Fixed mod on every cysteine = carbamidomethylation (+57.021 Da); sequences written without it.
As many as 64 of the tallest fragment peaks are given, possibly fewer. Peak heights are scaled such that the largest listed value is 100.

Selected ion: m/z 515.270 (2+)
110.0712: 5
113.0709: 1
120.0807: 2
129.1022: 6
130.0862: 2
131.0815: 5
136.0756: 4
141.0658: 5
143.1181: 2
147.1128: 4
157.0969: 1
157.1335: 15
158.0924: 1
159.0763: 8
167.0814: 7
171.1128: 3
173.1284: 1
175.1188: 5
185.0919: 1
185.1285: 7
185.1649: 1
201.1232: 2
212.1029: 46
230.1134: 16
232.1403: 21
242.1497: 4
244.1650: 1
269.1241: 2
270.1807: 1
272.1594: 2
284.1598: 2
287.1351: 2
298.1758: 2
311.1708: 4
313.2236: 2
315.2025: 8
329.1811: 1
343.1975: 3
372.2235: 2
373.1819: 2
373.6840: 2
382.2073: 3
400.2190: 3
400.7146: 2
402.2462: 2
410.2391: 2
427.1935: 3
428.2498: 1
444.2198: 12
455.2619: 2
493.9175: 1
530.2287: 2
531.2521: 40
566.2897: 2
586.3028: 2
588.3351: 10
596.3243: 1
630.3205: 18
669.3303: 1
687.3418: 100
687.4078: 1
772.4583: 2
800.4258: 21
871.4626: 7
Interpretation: ASALGVSPDGR
Match confidence: 99%
PTMs: none
Protein's organism: Streptomyces albidoflavus
Measured neutral mass: 1028.525 Da
Ion assignments:
mz,ion
175.1188,y1 +R
232.1403,y2 +G
444.2198,y4 +PD
531.2521,y5 +S
630.3205,y6 +V
687.3418,y7 +G
800.4258,y8 +L
400.7146,y8++
871.4626,y9 +A
159.0763,b2 +AS
230.1134,b3 +A
343.1975,b4 +L
400.2190,b5 +G
158.0924,y1-NH3
427.1935,y4-NH3
669.3303,y7-H2O
141.0658,b2-H2O
212.1029,b3-H2O
382.2073,b5-H2O
131.0815,a2
315.2025,a4
372.2235,a5
129.1022,int. GV-CO
143.1181,int. LG-CO
157.0969,int. GV
157.1335,int. AL-CO
167.0814,int. SP-H2O
171.1128,int. LG
185.0919,int. SP
185.1285,int. AL
242.1497,int. ALG
270.1807,int. LGV
272.1594,int. SAL
284.1598,int. VSP
329.1811,int. SALG

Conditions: The proteins underwent trypsin digestion. MS/MS on Orbitrap Exploris 480, fragmentation by HCD.